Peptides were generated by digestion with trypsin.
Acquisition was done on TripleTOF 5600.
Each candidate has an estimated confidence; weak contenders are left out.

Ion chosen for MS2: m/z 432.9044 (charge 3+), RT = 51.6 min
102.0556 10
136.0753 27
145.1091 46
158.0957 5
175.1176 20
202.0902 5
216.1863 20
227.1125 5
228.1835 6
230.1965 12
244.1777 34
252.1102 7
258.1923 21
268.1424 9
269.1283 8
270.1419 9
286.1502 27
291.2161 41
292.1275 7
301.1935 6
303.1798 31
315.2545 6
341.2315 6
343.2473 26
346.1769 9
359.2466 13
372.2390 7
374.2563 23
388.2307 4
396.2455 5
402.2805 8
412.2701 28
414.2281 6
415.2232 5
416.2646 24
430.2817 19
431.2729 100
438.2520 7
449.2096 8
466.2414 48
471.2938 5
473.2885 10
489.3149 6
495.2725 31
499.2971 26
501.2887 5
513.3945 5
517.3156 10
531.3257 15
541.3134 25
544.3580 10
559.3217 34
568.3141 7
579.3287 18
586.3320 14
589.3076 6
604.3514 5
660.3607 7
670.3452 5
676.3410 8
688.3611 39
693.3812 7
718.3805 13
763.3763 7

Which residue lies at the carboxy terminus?
R (arginine).

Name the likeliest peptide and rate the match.
(itraq4)-ITGTSNLYQR, 99%

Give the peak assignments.
136.0753 → imm(Y)
145.1091 → whole tag
158.0957 → y1-17
175.1176 → y1
230.1965 → a1
258.1923 → b1
286.1502 → y2-17
303.1798 → y2
341.2315 → b2-18
359.2466 → b2
416.2646 → b3
449.2096 → y3-17
466.2414 → y3
489.3149 → a4
499.2971 → b4-18
517.3156 → b4
579.3287 → y4
586.3320 → b5-18
604.3514 → b5
676.3410 → y5-17
693.3812 → y5
718.3805 → b6
763.3763 → y6-17

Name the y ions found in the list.
y1, y2, y3, y4 and y5.

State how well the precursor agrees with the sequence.
The theoretical value, m/z 432.9058, yields a relative error of -3.2 ppm.

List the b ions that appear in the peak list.
b1, b2, b3, b4, b5 and b6.